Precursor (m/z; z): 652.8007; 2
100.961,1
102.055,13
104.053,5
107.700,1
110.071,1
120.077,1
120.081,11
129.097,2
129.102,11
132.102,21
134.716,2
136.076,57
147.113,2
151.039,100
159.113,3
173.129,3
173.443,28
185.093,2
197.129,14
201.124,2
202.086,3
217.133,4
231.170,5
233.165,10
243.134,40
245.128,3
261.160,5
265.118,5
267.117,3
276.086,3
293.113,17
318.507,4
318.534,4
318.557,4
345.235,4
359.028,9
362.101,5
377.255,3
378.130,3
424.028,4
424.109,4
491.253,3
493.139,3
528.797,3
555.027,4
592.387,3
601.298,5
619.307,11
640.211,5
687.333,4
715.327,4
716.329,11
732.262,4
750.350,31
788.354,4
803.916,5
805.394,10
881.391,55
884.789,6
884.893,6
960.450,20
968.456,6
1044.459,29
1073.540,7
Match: KLFDDMMYEL
Match probability: 99%
Also possible: none in contention
Modified residues: none | Molecular formula: C59H89N11O18S2 | Monoisotopic mass: 1303.5828 Da | Error: +3.1 ppm | Intensity explained: 49% | Cleavages seen: 5 of 9 | Protein's organism: Homo sapiens
Labelled peaks: 136.076 immonium Y, 881.391 b(7), 243.134 y(2)-H2O, 750.350 b(6), 1044.459 b(8), 132.102 y(1), 293.113 internal-YE, 102.055 immonium E, 120.081 immonium F, 619.307 b(5), 233.165 internal-LF-CO, 261.160 internal-LF, 265.118 internal-YE-CO, 601.298 b(5)-H2O, 362.101 internal-DDM, 104.053 immonium M, 493.139 internal-DDMM, 378.130 internal-FDD

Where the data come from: The specimen is from Homo sapiens. No protease was added before measurement. The spectra were recorded on Orbitrap Fusion.